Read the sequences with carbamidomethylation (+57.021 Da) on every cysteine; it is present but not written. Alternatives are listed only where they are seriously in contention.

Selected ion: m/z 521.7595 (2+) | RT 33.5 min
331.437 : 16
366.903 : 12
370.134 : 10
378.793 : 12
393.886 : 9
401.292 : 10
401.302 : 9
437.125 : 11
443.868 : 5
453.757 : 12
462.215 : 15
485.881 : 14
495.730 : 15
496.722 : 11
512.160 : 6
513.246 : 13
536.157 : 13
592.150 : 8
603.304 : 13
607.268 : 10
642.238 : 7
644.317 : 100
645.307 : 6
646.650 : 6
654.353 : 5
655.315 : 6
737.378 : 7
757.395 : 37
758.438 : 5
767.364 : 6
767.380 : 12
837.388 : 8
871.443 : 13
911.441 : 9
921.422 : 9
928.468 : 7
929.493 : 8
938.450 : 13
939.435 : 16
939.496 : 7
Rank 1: NGNIY[Phospho]ILR, tentative, 50%; alternatively NGNIY[Phospho]LIR, tentative, 50%
Leucine and isoleucine cannot be told apart here.
Observed mass: 1041.504 Da
Fragment assignments under the best match:
| m/z | ion |
|---|---|
| 401.292 | y3 |
| 513.246 | precursor-NH3^2+ |
| 642.238 | b5 |
| 644.317 | y4 |
| 757.395 | y5 |
| 871.443 | y6 |
| 911.441 | y7-NH3 |
| 928.468 | y7 |

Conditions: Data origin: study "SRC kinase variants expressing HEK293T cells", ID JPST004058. The sample under study is from Homo sapiens. Conditions of this sample: strain: HEK293T; material: cell lysate; extract: TiO2 phosphopeptide enrichment. The digest was prepared with trypsin.